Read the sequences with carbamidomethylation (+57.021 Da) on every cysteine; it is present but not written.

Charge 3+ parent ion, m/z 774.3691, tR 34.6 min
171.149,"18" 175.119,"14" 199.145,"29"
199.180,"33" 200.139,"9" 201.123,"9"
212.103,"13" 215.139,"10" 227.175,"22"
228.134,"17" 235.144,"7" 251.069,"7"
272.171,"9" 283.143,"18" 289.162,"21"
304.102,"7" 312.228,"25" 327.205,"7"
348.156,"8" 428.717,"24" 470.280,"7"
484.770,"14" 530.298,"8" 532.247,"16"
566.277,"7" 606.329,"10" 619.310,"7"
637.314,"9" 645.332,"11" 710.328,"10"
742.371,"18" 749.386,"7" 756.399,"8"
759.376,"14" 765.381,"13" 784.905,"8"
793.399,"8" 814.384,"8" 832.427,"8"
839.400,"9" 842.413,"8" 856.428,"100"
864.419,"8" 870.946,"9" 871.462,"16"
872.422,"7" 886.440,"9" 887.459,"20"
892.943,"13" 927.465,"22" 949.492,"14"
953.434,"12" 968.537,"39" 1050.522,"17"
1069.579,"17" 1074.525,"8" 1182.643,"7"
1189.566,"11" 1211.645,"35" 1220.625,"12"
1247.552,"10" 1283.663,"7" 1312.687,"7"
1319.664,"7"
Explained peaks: 175.119 [y1] | 289.162 [y2] | 428.717 [y7(2+)] | 532.247 [y4] | 566.277 [y10(2+)] | 619.310 [b6] | 645.332 [y5] | 759.376 [y6] | 832.427 [b8] | 839.400 [y7-17] | 856.428 [y7] | 872.422 [b9-17] | 927.465 [y8] | 1074.525 [y9] | 1247.552 [b13]
Top candidate: YGIDAVNVGDEGGFAPNIQDNR (0.90)
Mods: none
Elemental formula: C99H149N29O36
Mass error: +5.8 ppm
Matched intensity: 30%
Cleavages seen: 11 of 21
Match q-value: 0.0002

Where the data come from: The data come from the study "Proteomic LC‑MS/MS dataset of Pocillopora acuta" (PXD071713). Species of origin: Pocillopora acuta. Recorded for this sample: material: whole larvae (pool of 10); time: planula larva. The protease used was trypsin. Fragmentation by HCD; spectra measured on Q Exactive HF.